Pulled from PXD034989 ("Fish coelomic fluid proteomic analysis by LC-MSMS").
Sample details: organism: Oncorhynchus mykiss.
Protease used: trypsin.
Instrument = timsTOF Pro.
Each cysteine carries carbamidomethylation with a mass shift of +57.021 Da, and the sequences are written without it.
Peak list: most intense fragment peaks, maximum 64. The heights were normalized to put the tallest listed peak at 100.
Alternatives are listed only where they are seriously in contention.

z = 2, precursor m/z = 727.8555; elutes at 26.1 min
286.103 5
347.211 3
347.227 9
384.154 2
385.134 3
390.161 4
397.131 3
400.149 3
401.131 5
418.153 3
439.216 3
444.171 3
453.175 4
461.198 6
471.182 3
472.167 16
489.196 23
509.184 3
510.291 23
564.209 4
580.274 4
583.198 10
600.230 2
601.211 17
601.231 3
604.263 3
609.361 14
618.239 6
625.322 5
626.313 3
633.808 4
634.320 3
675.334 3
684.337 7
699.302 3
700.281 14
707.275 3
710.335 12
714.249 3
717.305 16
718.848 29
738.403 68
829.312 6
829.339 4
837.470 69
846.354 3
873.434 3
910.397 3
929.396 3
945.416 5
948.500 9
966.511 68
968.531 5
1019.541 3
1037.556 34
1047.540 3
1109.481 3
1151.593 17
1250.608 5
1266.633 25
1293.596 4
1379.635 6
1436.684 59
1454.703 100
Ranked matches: {"STDNAEVEVYSLK": "99%"}
Formula: C62H99N15O25 | Calculated mass: 1453.6937 Da | Protein match: Inter-alpha-trypsin inhibitor heavy chain H3 (LOC110527952, A0A8C7WC54) | Neutral mass: 1453.696 Da | Order not shown by the fragments: S11-K13
Fragment assignments:
  286.103 b(3)-H2O
  347.227 y(3)
  390.161 a(4)
  400.149 b(4)-H2O
  401.131 b(4)-NH3
  418.153 b(4)
  461.198 a(5)
  471.182 b(5)-H2O
  472.167 b(5)-NH3
  489.196 b(5)
  510.291 y(4)
  600.230 b(6)-H2O
  601.211 b(6)-NH3
  609.361 y(5)
  618.239 b(6)
  633.808 y(11)²⁺
  675.334 y(12)-H2O²⁺
  684.337 y(12)²⁺
  699.302 b(7)-H2O
  700.281 b(7)-NH3
  717.305 b(7)
  718.848 precursor-H2O²⁺
  738.403 y(6)
  829.312 b(8)-NH3
  837.470 y(7)
  846.354 b(8)
  945.416 b(9)
  948.500 y(8)-H2O
  966.511 y(8)
  1019.541 y(9)-H2O
  1037.556 y(9)
  1151.593 y(10)
  1266.633 y(11)
  1454.703 precursor